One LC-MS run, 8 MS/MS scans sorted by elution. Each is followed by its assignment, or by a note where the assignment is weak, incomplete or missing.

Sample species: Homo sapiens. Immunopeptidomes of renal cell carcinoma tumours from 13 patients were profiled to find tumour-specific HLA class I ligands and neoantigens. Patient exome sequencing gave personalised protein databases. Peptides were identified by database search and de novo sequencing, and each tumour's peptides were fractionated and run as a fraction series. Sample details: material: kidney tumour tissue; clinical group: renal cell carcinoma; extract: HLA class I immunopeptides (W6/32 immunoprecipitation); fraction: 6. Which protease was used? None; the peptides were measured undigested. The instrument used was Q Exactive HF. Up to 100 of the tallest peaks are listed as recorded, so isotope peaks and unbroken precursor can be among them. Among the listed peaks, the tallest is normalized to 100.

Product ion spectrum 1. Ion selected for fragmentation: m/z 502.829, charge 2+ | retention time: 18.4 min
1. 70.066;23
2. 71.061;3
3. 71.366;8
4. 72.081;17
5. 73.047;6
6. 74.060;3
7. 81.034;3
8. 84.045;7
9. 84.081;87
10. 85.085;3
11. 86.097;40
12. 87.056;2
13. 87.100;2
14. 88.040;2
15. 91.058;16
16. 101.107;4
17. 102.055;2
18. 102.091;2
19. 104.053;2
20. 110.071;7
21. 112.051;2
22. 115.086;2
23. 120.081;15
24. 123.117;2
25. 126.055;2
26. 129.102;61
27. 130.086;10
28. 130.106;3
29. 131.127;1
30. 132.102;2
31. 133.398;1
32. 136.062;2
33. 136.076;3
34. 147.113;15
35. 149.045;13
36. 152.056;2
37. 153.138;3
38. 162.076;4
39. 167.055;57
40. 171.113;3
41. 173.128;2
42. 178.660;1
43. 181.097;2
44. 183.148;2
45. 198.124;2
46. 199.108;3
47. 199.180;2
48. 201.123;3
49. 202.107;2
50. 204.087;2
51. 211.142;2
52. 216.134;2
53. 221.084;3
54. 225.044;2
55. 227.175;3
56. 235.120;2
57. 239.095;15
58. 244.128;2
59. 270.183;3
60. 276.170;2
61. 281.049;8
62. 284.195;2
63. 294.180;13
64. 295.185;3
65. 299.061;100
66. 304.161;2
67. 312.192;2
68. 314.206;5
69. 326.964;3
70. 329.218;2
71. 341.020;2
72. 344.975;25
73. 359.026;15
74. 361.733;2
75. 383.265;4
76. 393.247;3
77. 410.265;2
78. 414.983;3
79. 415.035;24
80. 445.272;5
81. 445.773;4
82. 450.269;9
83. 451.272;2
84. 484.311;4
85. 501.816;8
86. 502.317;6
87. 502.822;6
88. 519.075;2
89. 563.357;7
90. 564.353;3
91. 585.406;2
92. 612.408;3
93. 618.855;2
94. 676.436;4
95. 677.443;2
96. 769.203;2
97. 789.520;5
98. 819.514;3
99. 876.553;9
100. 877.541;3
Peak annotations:
147.113  y1
294.180  y2
393.247  y3
450.269  y4
563.357  y5
676.436  y6
789.520  y7
876.553  y8
216.134  b2
329.218  b3
612.408  b6
129.102  y1-18
130.086  y1-17
276.170  y2-18
198.124  b2-18
199.108  b2-17
312.192  b3-17
101.107  a1
270.183  int(IGV)
284.195  int(LIG)
314.206  int(SLL)
383.265  int(LIGV)
72.081  imm. V
84.081  imm. K-17
86.097  imm. L/I
120.081  imm. F
85.085  imm. K-17+i
87.100  imm. L/I+i
130.106  y1-18+i
295.185  y2+i
451.272  y4+i
677.443  y6+i
Best hit: KSLLIGVFK (99%)
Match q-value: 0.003; Observed mass: 1003.643 Da

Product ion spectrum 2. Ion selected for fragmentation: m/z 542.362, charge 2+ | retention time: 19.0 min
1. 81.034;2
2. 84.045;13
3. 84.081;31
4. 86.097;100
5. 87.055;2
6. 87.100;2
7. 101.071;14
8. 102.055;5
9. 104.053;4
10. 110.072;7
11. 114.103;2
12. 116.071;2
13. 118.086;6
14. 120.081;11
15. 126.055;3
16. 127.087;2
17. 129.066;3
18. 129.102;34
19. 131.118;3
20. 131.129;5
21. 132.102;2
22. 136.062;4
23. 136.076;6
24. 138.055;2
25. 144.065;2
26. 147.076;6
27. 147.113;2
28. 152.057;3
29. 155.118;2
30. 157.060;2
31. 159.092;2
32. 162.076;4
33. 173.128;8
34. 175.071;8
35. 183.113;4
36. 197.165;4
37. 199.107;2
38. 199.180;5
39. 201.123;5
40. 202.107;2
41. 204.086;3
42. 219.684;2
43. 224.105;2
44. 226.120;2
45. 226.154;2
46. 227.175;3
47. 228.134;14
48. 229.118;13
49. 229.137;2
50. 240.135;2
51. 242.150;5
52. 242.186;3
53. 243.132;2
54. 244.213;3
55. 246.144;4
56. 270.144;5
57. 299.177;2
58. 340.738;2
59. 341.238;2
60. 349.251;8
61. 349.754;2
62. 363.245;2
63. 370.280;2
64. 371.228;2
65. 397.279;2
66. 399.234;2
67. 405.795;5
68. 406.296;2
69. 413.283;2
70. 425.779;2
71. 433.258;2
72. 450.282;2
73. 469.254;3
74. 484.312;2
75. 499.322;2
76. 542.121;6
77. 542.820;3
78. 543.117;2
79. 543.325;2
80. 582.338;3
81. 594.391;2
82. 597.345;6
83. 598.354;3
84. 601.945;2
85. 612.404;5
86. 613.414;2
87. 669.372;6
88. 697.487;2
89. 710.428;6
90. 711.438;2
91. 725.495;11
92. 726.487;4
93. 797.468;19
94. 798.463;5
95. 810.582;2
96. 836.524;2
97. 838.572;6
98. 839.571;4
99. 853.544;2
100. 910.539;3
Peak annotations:
118.086  y1
246.144  y2
242.186  b2
370.280  b3
499.322  b4
612.404  b5
725.495  b6
363.245  b6^2
838.572  b7
228.134  y2-18
229.118  y2-17
594.391  b5-18
810.582  a7
371.228  int(LKE)
484.312  int(LKEI)
84.045  imm. E-18
84.081  imm. K-17
86.097  imm. L/I
101.071  imm. Q
102.055  imm. E
87.100  imm. L/I+i
229.137  y2-18+i
839.571  b7+i
Best hit: KLKEILLQV (99%)
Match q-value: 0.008; Protein: Myosin-11 (MYH11, P35749); Protein positions: 1850-1858; Species: Homo sapiens; Observed mass: 1082.709 Da

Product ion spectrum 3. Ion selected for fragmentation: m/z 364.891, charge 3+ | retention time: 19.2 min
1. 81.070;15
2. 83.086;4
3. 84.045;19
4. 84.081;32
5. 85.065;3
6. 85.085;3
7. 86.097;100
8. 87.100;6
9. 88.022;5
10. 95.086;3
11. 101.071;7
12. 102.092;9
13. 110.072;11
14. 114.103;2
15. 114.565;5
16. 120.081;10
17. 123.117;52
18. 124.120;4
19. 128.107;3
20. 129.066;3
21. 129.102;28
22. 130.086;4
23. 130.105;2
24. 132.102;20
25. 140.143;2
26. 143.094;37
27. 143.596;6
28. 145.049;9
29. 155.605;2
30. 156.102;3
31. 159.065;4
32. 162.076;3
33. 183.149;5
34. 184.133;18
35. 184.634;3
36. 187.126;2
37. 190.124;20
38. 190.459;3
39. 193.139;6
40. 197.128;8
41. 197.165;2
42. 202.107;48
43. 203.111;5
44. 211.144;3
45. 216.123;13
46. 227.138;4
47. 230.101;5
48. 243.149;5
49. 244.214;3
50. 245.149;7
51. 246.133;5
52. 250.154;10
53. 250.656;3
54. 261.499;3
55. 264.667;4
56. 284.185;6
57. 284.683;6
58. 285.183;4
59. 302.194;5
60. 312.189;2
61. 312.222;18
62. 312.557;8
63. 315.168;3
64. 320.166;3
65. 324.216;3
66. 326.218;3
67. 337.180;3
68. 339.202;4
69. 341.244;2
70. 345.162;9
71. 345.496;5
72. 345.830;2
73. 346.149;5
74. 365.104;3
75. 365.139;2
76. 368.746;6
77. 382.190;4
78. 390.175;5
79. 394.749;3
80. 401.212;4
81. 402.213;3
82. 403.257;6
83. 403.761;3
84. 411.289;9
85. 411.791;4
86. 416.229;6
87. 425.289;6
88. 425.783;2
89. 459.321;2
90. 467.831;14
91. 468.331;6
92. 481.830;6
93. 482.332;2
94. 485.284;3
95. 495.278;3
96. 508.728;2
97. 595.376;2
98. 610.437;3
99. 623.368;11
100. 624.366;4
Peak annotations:
132.102  y1
623.368  b5
312.189  b5^2
595.376  a5
84.045  imm. Q-17
84.081  imm. K-17
86.097  imm. L/I
101.071  imm. Q
110.072  imm. H
85.085  imm. K-17+i
87.100  imm. L/I+i
624.366  b5+i
Best hit: KLMIHPLQI (65%)
Observed mass: 1091.651 Da

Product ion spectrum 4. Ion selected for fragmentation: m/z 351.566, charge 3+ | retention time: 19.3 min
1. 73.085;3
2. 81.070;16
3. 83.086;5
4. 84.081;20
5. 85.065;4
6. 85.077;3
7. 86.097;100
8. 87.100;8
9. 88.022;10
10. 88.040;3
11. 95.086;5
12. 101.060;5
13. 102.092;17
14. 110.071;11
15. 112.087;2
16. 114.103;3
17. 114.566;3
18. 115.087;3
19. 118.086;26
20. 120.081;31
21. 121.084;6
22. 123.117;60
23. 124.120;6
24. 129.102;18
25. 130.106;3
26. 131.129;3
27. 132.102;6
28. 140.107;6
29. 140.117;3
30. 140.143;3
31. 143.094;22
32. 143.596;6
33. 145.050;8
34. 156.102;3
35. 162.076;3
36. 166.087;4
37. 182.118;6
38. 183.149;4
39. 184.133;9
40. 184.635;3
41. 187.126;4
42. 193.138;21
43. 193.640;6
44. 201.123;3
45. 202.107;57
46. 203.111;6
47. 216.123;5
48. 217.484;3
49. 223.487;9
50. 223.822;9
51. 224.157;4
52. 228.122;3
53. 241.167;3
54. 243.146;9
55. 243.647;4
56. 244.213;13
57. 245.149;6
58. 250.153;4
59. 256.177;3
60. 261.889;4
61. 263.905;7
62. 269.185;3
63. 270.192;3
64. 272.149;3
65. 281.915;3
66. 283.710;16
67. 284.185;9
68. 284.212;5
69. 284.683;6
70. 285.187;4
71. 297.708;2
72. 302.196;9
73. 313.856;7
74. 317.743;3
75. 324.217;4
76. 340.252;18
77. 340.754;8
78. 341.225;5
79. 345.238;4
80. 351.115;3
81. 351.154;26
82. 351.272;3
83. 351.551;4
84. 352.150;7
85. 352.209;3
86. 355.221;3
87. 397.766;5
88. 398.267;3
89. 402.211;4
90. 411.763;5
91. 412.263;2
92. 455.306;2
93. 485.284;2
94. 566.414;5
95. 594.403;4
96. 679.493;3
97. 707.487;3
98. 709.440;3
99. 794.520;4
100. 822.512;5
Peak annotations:
118.086  y1
256.177  b2
241.167  b4^2
594.403  b5
297.708  b5^2
707.487  b6
822.512  b7
411.763  b7^2
120.081  b2-17^2
566.414  a5
679.493  a6
794.520  a7
84.081  imm. K-17
86.097  imm. L/I
88.040  imm. D
112.087  imm. R-17
87.100  imm. L/I+i
412.263  b7^2+i
Best hit: RVKPIIDLV (99%)
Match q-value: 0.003; Protein: Nucleoporin NUP188 (NUP188, Q5SRE5); Protein positions: 564-572; Species: Homo sapiens; Observed mass: 1051.676 Da

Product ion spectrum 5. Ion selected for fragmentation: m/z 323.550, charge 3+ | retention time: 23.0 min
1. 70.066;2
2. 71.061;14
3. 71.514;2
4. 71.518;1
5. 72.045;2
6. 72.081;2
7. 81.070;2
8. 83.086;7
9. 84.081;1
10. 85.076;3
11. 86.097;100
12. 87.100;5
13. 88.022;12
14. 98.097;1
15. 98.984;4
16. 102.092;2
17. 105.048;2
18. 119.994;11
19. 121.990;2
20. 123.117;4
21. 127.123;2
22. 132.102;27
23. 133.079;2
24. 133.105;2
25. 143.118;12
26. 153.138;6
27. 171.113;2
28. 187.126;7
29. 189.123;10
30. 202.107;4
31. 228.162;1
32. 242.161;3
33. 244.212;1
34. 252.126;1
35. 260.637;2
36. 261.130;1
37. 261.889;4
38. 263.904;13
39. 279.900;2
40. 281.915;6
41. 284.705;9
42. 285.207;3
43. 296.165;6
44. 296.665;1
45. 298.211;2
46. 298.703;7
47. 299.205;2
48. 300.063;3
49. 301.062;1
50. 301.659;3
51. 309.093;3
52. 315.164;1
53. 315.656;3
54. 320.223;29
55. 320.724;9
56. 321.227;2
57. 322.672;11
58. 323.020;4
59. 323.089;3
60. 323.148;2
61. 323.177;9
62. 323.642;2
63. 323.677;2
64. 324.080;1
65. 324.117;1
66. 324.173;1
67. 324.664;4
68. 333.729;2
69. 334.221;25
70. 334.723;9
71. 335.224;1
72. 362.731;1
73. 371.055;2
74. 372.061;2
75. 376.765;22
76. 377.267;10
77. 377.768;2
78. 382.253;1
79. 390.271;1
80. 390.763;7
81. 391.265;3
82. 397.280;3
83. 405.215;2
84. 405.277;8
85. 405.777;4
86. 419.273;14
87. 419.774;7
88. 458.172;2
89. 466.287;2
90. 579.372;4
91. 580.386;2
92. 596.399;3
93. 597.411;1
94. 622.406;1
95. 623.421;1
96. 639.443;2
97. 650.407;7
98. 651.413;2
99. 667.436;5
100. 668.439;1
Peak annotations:
132.102  y1
189.123  y2
242.161  b4^2
596.399  b5
298.703  b5^2
667.436  b6
334.221  b6^2
390.763  b7^2
419.273  b8^2
171.113  y2-18
466.287  b4-17
579.372  b5-17
650.407  b6-17
382.253  b7-17^2
639.443  a6
298.211  int(LAL)
86.097  imm. L/I
87.100  imm. L/I+i
133.105  y1+i
299.205  b5^2+i
334.723  b6^2+i
335.224  b6^2+2i
391.265  b7^2+i
419.774  b8^2+i
651.413  b6-17+i
668.439  b6+i
Best hit: RRLGLALGL (90%)
Observed mass: 967.628 Da

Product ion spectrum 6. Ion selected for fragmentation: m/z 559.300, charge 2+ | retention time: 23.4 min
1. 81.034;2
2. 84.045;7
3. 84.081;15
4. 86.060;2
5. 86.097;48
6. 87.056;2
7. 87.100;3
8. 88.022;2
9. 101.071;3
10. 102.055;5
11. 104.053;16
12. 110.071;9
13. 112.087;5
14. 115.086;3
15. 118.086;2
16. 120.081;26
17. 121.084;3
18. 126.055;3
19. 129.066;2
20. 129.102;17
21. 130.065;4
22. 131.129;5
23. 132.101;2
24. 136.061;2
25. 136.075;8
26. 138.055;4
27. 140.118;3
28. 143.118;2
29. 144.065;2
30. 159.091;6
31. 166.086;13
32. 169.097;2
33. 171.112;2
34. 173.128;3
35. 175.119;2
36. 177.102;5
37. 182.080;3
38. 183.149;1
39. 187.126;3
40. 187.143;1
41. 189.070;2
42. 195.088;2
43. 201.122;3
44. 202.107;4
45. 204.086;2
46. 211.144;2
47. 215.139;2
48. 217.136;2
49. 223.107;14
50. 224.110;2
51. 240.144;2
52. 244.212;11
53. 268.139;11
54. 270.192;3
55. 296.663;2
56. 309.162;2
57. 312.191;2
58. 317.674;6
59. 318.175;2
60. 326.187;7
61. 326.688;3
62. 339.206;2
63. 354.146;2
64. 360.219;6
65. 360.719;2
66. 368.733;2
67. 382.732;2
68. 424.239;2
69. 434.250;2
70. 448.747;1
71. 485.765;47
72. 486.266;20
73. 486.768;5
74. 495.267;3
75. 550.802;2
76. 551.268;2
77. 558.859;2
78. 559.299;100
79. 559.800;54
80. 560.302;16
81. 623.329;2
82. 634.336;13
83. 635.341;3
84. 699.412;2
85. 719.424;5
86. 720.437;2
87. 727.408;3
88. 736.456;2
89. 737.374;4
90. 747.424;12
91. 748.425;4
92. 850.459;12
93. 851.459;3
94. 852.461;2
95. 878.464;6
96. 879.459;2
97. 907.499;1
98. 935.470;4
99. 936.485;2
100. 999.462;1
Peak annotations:
166.086  y1
223.107  y2
354.146  y3
623.329  y5
737.374  y6
850.459  y7
268.139  b2
495.267  b4
326.187  b5^2
382.732  b6^2
634.336  b5-17
317.674  b5-17^2
747.424  b6-17
878.464  b7-17
84.045  a1
240.144  a2
559.299  prec^2
189.070  int(MG)
270.192  int(RI)
86.097  imm. L/I
87.056  imm. N
101.071  imm. Q
104.053  imm. M
112.087  imm. R-17
120.081  imm. F
87.100  imm. L/I+i
121.084  imm. F+i
224.110  y2+i
318.175  b5-17^2+i
326.688  b5^2+i
559.800  prec^2+i
560.302  prec^2+2i
635.341  b5-17+i
748.425  b6-17+i
851.459  y7+i
852.461  y7+2i
Best hit: [Gln->pyro-Glu]-QRINRIMGF (99%)
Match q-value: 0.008; Protein: Guided entry of tail-anchored proteins factor CAMLG (CAMLG, P49069); Protein positions: 42-50; Species: Homo sapiens; Observed mass: 1116.585 Da

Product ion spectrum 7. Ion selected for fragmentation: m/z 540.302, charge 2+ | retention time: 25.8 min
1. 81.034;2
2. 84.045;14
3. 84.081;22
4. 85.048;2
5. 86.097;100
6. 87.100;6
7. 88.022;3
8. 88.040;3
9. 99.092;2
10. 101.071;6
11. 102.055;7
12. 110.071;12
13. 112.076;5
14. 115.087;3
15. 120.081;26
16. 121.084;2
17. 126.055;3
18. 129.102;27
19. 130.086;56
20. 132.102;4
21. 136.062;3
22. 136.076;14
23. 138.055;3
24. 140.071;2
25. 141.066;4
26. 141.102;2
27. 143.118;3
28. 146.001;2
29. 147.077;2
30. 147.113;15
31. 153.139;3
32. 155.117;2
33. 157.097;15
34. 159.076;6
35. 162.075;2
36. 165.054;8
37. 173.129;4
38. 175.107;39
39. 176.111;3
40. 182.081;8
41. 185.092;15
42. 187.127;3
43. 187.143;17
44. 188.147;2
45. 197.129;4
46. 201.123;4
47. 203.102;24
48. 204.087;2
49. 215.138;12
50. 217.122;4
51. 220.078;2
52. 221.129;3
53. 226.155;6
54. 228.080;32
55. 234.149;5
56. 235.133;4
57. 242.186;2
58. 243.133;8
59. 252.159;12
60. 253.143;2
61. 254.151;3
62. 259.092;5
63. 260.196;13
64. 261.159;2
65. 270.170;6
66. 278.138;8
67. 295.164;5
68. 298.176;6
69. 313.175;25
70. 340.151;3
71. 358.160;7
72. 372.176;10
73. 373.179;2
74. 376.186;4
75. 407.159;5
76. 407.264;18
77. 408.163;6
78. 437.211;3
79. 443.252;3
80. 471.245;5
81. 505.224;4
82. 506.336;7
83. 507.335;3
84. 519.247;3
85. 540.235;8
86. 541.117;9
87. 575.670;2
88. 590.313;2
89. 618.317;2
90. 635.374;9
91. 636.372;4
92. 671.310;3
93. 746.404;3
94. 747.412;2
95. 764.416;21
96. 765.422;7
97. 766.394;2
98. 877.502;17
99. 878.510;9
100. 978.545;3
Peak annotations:
147.113  y1
260.196  y2
407.264  y3
506.336  y4
635.374  y5
764.416  y6
877.502  y7
978.545  y8
203.102  b2
129.102  y1-18
130.086  y1-17
242.186  y2-18
746.404  y6-18
185.092  b2-18
298.176  b3-18
175.107  a2
187.143  int(TL-28)
197.129  int(TL-18)
215.138  int(TL)
243.133  int(LE)
259.092  int(EE)
261.159  int(FL)
340.151  int(EEV-18)
358.160  int(EEV)
372.176  int(LEE)
376.186  int(EVF)
471.245  int(LEEV)
505.224  int(EEVF)
84.045  imm. E-18
84.081  imm. K-17
86.097  imm. L/I
102.055  imm. E
120.081  imm. F
85.048  imm. E-18+i
87.100  imm. L/I+i
121.084  imm. F+i
176.111  a2+i
188.147  int(TL-28)+i
373.179  int(LEE)+i
507.335  y4+i
636.372  y5+i
747.412  y6-18+i
765.422  y6+i
878.510  y7+i
Best hit: TTLEEVFLK (99%)
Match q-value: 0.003; Protein: ATP-binding cassette sub-family A member 2 (ABCA2, Q9BZC7); Protein positions: 1312-1320; Species: Homo sapiens; Observed mass: 1078.589 Da

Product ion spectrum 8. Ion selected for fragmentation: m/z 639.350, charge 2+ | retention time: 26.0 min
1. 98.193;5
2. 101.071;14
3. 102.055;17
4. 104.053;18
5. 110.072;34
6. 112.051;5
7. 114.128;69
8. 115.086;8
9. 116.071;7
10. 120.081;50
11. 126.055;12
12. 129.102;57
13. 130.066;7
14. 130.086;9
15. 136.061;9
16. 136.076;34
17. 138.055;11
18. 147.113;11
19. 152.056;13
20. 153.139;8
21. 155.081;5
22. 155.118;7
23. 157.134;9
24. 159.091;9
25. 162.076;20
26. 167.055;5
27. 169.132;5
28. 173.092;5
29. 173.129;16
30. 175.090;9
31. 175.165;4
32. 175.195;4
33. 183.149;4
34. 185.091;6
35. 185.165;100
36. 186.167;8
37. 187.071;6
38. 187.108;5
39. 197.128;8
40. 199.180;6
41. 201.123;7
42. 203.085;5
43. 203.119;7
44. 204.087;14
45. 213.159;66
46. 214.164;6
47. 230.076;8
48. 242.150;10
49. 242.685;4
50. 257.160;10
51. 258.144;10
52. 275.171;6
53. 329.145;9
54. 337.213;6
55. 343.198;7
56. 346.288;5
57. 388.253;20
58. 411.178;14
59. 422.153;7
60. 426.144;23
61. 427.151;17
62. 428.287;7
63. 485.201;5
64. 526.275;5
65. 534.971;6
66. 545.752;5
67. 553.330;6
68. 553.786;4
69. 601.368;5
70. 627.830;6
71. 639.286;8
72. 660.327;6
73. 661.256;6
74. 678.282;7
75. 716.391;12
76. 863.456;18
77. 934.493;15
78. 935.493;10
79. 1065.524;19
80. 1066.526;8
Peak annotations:
147.113  y1
275.171  y2
388.253  y3
601.368  y5
716.391  y6
863.456  y7
934.493  y8
1065.524  y9
213.159  b2
129.102  y1-18
130.086  y1-17
257.160  y2-18
258.144  y2-17
185.165  a2
329.145  int(DNV)
101.071  imm. Q
104.053  imm. M
120.081  imm. F
186.167  a2+i
214.164  b2+i
935.493  y8+i
1066.526  y9+i
Best hit: IVMAFDNVLQK (99%)
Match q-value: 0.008; Protein: Utrophin (UTRN, P46939); Protein positions: 2390-2400; Species: Homo sapiens; Observed mass: 1276.685 Da